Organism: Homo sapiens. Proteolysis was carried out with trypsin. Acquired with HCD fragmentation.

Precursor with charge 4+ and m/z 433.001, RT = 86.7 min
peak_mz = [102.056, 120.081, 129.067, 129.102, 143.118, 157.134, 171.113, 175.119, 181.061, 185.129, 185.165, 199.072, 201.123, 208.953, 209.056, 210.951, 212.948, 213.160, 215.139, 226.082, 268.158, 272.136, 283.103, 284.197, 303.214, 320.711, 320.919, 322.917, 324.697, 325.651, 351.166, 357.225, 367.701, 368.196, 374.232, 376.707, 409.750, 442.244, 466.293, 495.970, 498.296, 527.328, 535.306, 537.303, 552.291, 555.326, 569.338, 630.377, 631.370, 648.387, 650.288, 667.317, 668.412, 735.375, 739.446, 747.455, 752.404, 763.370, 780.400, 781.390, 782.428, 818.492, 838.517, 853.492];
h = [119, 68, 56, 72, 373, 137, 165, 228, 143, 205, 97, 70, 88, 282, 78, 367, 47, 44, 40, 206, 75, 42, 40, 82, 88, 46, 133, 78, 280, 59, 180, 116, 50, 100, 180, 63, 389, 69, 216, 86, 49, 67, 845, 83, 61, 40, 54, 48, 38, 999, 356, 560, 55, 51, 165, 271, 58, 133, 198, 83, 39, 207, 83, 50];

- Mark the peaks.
  102.06 is a1; 143.12 is internal-GL-CO; 157.13 is internal-LA-CO; 171.11 is internal-GL; 175.12 is y1; 185.13 is internal-LA; 185.17 is internal-VL-CO; 213.16 is internal-VL; 215.14 is internal-LT; 226.08 is b2-H2O; 268.16 is y4^2; 272.14 is internal-RD; 283.10 is b3-H2O; 284.20 is internal-LAV; 303.21 is y2; 324.70 is y5^2; 374.23 is y6^2; 409.75 is y7^2; 442.24 is internal-GLRD; 466.29 is y8^2; 495.97 is y13^3; 535.31 is y4; 552.29 is b5-H2O; 630.38 is y5-H2O; 648.39 is y5; 667.32 is b6-H2O; 747.46 is y6; 780.40 is b7-H2O; 781.39 is b7-NH3; 818.49 is y7

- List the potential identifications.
  ENGLRDILAVLTMKR
Conf.: very high

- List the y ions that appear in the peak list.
  y1, y2, y4, y5, y6, y7, y8 and y13.